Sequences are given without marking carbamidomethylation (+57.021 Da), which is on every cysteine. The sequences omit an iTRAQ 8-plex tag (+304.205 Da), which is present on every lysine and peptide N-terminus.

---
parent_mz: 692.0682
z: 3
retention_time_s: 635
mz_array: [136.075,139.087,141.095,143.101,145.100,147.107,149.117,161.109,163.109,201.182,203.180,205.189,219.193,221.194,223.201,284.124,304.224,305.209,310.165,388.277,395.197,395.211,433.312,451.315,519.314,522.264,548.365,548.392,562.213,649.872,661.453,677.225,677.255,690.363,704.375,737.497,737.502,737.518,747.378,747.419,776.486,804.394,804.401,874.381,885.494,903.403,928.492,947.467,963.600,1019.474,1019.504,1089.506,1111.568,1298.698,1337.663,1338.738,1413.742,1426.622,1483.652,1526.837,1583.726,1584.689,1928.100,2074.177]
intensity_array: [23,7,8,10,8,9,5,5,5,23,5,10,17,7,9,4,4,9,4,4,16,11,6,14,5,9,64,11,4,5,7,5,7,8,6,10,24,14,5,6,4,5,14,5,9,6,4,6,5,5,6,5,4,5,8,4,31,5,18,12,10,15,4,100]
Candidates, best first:
* KPEGYDDIPK, very high, 99%
Modified residues: only the fixed ones
Molecular formula: C73[13C]21H152N21[15N]3O27
Explained intensity: 44%
Bond coverage: 6 of 9
Assignments:
mz,ion
451.315,y1
548.365,y2
661.453,y3
776.486,y4
1337.663,y9
737.518,b1
963.600,b3
1298.698,b6
649.872,b6 2+
1413.742,b7
1526.837,b8
2074.177,p
284.124,internal-PEG
562.213,internal-PEGYD
136.075,imm Y
305.209,tag ion

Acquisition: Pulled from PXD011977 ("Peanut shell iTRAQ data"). The biological material was derived from Arachis hypogaea. Conditions of this sample: run type: fraction series; material: shell; extract: high-pH reversed-phase peptide fraction; itraq channels: mixed treatment conditions. Peptides were generated by digestion with trypsin. Instrument of acquisition: TripleTOF 5600.